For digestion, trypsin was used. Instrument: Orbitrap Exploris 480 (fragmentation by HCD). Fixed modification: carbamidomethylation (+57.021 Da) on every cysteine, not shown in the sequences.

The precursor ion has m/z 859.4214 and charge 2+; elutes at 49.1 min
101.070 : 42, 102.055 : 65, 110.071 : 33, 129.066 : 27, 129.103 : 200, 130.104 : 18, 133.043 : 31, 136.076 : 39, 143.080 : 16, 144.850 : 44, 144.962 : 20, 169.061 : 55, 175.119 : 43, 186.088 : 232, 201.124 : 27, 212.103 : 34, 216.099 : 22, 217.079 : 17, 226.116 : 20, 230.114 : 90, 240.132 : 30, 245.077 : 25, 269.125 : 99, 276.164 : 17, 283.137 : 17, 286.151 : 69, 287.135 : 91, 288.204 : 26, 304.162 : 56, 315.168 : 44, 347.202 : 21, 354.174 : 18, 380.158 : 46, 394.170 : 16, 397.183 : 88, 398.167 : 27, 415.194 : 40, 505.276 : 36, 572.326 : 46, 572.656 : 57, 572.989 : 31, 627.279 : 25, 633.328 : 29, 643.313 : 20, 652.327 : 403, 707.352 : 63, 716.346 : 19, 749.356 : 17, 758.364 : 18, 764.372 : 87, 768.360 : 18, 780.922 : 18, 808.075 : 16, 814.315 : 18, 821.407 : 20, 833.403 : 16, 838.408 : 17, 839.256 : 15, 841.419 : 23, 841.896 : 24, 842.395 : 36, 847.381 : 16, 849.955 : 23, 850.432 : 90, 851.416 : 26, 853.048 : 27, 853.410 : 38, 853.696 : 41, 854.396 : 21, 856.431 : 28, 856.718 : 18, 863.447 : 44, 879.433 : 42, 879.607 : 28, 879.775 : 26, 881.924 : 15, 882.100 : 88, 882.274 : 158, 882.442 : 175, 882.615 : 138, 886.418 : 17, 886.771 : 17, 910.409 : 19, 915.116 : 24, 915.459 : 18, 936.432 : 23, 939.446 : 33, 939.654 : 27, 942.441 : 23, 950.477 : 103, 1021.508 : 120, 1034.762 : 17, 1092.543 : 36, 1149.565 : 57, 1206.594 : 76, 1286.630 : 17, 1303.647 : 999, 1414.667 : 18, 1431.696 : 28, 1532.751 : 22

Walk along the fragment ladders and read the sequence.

Precursor record: m/z 859.4214 | charge 2+ | neutral mass 1716.828 Da.

y series (read from the C-terminus; start 19.018, water plus a proton):
y1 175.119: +156.101 = R
y2 276.164: +101.045 = T
y3 347.202: +71.038 = A
y5 505.276: +158.074 = tentatively A + S, or G + T, order unknown
y6 633.328: +128.052 = Q
y7 764.372: +131.044 = M
y8 863.447: +99.075 = V
y9 950.477: +87.030 = S
y10 1021.508: +71.031 = A
y11 1092.543: +71.035 = A
y12 1149.565: +57.022 = G
y13 1206.594: +57.029 = G
y14 1303.647: +97.053 = P
y15 1431.696: +128.049 = Q
y16 1532.751: +101.055 = T
How far from the last y ion to MH+? 185.08 = tentatively A + N, or G + Q, order unknown

b fragments, read from the N-terminus, starting with one proton (1.007):
b2 186.088: +185.081 = tentatively A + N, or G + Q, order unknown
b3 287.135: +101.047 = T
b4 415.194: +128.059 = Q
b ion 768.360: +353.166 = a gap that this step does not resolve

Sequence with mass gaps: <185.081>TQPGGAASVMQ<158.074>ATR.

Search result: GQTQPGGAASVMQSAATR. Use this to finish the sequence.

185.081 = GQ (calculated 185.080)
158.074 = SA (calculated 158.069)
Peptide mass: 1716.821 Da (calculated).

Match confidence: very strong, 99%
Annotated peaks: immonium Q 101.070 | internal GA 129.066 | internal AA 143.080 | b_2-NH3 169.061 | y_1 175.119 | b_2 186.088 | internal PGG 212.103 | internal QS 216.099 | internal QP 226.116 | internal QT 230.114 | b_3-H2O 269.125 | y_2 276.164 | b_3 287.135 | y_3 347.202 | b_4-H2O 397.183 | b_4-NH3 398.167 | b_4 415.194 | y_5 505.276 | y_6 633.328 | y_14-H2O 2+ 643.313 | y_14 2+ 652.327 | y_15-H2O 2+ 707.352 | y_15 2+ 716.346 | y_16-NH3 2+ 758.364 | y_7 764.372 | b_9 768.360 | y_8 863.447 | y_9 950.477 | y_10 1021.508 | y_11 1092.543 | y_12 1149.565 | y_13 1206.594 | y_14-NH3 1286.630 | y_14 1303.647 | y_15-NH3 1414.667 | y_15 1431.696 | y_16 1532.751